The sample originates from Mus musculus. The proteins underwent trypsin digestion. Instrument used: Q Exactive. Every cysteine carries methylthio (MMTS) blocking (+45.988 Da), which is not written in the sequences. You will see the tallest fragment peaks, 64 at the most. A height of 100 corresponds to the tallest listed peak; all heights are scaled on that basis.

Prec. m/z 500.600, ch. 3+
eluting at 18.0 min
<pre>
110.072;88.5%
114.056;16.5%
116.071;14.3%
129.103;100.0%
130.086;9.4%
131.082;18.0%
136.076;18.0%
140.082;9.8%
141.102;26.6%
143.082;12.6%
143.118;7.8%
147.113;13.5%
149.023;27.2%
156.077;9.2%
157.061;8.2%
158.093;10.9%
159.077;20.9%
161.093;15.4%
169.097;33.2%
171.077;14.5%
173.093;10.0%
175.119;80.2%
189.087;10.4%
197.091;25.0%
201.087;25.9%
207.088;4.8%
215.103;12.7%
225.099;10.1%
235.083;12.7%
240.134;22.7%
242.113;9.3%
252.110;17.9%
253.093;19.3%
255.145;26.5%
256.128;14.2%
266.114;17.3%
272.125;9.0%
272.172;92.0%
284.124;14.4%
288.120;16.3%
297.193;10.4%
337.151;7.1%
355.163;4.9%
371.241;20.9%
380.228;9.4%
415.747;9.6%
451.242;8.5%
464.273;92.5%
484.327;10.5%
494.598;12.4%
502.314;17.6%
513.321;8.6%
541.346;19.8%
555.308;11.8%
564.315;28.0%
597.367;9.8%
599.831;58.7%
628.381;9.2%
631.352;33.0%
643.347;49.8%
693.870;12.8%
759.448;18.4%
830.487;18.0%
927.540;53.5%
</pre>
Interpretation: [Acetyl]-ATSAEAPAKEAQKR
ID confidence: 99%
Other possibilities: none in contention
Molecular formula: C62H106N20O23 | Calculated monoisotopic mass: 1498.7740 Da | From protein: KRR1 small subunit processome component homolog (Krr1, Q8BGA5) | Position in protein: 2-15 | Neutral mass: 1498.778 Da | Stretches of unproven order: E5-A6, A11-K13
Fragment annotation: y8^2 464.273, y1 175.119, y11^2 599.831, y8 927.540, y12^2 643.347, AP internal 169.097, y5 631.352, y10^2 564.315, AP-CO internal 141.102, AE internal 201.087, b2-H2O 197.091, APA internal 240.134, SA internal 159.077, y6 759.448, y7 830.487, SA-CO internal 131.082, y4 502.314, b1 114.056, SAE internal 288.120, TS-CO internal 161.093, TS-H2O internal 171.077, b3-H2O 284.124, y13^2 693.870, b2 215.103, prec-H2O^3 494.598, y10-H2O^2 555.308, y1-NH3 158.093, PAK internal 297.193, TS internal 189.087, AE-CO internal 173.093, y7^2 415.747, y6^2 380.228, AEA internal 272.125, b4-H2O 355.163